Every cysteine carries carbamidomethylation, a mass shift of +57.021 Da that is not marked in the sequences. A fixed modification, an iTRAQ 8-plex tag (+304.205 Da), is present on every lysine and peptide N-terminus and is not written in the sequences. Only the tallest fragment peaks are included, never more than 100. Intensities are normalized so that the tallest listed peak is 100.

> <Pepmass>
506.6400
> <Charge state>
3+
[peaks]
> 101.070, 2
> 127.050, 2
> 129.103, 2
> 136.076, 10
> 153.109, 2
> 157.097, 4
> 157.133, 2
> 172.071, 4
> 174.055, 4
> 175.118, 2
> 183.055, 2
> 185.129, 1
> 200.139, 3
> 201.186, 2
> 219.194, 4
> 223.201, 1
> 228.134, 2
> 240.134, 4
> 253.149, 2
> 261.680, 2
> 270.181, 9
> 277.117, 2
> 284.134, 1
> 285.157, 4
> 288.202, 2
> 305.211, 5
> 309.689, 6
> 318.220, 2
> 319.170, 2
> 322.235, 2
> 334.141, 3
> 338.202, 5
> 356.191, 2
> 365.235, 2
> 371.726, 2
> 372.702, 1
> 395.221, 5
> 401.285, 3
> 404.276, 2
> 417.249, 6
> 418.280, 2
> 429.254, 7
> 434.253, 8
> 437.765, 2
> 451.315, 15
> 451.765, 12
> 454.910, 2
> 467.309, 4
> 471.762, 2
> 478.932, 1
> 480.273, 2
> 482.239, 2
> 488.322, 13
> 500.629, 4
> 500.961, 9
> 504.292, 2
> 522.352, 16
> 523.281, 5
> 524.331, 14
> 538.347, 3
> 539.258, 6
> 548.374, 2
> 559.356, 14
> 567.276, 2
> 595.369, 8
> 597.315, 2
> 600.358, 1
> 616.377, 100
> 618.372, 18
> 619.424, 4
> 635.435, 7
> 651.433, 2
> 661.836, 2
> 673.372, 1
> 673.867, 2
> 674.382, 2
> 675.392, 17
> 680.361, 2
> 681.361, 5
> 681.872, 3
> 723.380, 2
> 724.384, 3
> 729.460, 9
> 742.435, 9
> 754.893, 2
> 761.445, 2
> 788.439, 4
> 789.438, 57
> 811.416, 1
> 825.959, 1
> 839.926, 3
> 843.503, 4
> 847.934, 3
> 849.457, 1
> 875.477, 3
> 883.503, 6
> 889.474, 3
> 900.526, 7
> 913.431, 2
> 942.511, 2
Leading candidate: EALGNIGASLLR
Match probability: 0.99
Modifications: only the fixed ones; Chemical formula: C59[13C]7H116N19[15N]O20; Bonds covered: 10 of 11; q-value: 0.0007; Taxon: Phaeodactylum tricornutum; Measured neutral mass: 1516.898 Da; Order not fixed by the main ion series: A2-L3
Labelled peaks: 157.133: internal AL-28, 172.071: internal GN, 175.118: y1, 185.129: internal AL, 200.139: internal NI-28, 228.134: internal NI, 285.157: internal LGN, 288.202: y2, 305.211: whole tag, 356.191: internal ALGN, 365.235: y7^2, 401.285: y3, 434.253: b1, 488.322: y4, 500.629: parent-18^3, 500.961: parent-17^3, 559.356: y5, 600.358: b3-18, 616.377: y6, 618.372: b3, 675.392: b4, 729.460: y7, 761.445: a5, 789.438: b5, 843.503: y8, 883.503: y9-17, 900.526: y9, 942.511: b7-17

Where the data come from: Biological source: Phaeodactylum tricornutum. The proteins had been digested by trypsin. Acquisition was done on LTQ Orbitrap Velos.